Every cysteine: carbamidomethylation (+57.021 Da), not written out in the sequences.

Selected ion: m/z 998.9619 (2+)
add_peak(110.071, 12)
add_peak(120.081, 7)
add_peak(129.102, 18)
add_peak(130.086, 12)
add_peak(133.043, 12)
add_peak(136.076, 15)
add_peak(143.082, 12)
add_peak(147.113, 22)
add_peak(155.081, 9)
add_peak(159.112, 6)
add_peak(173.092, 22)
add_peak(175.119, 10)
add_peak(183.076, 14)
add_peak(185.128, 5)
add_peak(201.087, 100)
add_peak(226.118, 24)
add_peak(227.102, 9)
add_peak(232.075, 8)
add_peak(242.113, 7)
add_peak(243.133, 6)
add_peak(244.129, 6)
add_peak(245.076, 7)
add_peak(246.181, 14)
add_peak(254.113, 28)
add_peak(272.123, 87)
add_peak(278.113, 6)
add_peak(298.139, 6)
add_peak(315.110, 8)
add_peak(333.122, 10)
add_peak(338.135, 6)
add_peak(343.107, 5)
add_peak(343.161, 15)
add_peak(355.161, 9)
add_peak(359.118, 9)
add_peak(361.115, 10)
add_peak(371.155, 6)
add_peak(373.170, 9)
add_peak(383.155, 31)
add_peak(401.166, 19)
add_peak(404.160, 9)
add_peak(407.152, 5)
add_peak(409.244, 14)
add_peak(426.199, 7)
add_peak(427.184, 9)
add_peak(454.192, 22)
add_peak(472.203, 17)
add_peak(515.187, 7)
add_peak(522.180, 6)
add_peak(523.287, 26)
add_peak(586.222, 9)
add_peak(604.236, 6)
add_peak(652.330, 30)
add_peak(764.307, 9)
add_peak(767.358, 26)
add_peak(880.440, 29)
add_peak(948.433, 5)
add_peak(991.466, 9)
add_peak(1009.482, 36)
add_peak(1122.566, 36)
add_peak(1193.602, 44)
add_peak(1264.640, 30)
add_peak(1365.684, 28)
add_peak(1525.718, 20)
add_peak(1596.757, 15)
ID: EAAEACTAALELDENYVK (confidence 99%)
Modifications: only the fixed ones
Elemental formula: C84H133N21O33S
Calculated mass: 1995.9095 Da
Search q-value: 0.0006
From protein: DnaJ homolog subfamily C member 7 (SFRICE000738.2, A0A2H1WDK6)
Measured neutral mass: 1995.909 Da
Residues whose order the peaks leave open: E1-A2
Identified fragments:
ion	m/z
y1-H2O	129.102
y1-NH3	130.086
immonium C(cam)	133.043
immonium Y	136.076
int(AA)	143.082
y1	147.113
a2	173.092
b2-H2O	183.076
int(AL)	185.128
b2	201.087
int(AC)	232.075
int(LE)	243.133
a3	244.129
int(DE)	245.076
y2	246.181
b3-H2O	254.113
b3	272.123
int(NY)	278.113
int(ACT-H2O)	315.110
int(ACT)	333.122
int(EAC-H2O)	343.107
int(AAEA)	343.161
int(DEN)	359.118
int(EAC)	361.115
a4	373.170
b4-H2O	383.155
b4	401.166
int(ACTA)	404.160
int(ENY)	407.152
y3	409.244
b5-H2O	454.192
b5	472.203
int(DENY)	522.180
y4	523.287
y5	652.330
y6	767.358
y7	880.440
y8-H2O	991.466
y8	1009.482
y9	1122.566
y10	1193.602
y11	1264.640
y12	1365.684
y13	1525.718
y14	1596.757

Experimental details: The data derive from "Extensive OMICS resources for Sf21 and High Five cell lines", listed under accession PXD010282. Species in the dataset: Spodoptera frugiperda and Trichoplusia ni. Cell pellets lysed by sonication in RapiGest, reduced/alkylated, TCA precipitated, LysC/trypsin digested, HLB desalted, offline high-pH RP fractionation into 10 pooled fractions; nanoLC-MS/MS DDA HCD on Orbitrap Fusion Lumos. Proteolysis was carried out with trypsin. The peak lists were processed by MaxQuant, which moves fragments of known charge to their 1+ m/z.